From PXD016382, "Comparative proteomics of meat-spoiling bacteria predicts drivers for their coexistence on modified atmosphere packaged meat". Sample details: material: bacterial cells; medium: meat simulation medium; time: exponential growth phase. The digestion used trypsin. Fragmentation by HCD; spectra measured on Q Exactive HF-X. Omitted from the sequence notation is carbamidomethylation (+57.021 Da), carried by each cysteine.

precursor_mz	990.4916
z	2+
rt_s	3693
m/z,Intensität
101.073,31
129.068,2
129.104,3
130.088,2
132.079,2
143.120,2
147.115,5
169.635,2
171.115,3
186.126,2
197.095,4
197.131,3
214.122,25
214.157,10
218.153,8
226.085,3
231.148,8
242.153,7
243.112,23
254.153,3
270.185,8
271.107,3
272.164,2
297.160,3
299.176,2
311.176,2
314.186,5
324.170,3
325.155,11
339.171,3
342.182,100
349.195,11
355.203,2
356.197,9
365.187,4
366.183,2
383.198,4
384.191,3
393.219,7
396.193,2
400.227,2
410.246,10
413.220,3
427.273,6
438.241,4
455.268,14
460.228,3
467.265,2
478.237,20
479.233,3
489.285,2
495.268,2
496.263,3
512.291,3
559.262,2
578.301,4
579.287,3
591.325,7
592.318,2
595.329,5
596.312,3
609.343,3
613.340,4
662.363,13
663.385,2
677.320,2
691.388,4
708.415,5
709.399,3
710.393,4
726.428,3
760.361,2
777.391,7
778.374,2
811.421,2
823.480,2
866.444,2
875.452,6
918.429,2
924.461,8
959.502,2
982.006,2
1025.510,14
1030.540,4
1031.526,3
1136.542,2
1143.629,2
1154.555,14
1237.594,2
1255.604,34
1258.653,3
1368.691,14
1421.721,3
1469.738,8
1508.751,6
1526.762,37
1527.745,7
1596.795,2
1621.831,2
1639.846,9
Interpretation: MAENLYDIANNLESNLR
How sure: probable, 90%
Precursor mass error: +13.5 ppm
Backbone bonds with an ion: 6 of 16
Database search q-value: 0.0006
From protein: UPF0342 protein BTBSAS_90085 (yheA, A0A1D2L2L8)
Protein's organism: Brochothrix thermosphacta
Precursor neutral mass: 1978.969 Da
Stretches of unproven order: M1-L5, N10-E13, S14-R17
Fragment assignments: 489.285 y4, 959.502 y8, 1030.540 y9, 1143.629 y10, 1258.653 y11, 1421.721 y12, 559.262 b5
Probable co-eluting peptide: VNQIGTLTETFDAIEMAK/2 at m/z 991.01, with 147.115 y1, 214.122 b2, 218.153 y2, 342.182 b3, 349.195 y3, 455.268 b4, 478.237 y4, 512.291 b5, 591.325 y5, 613.340 b6, 662.363 y6, 726.428 b7, 777.391 y7, 924.461 y8, 1025.510 y9, 1154.555 y10, 1255.604 y11, 1368.691 y12, 1469.738 y13, 1526.762 y14, 1639.846 y15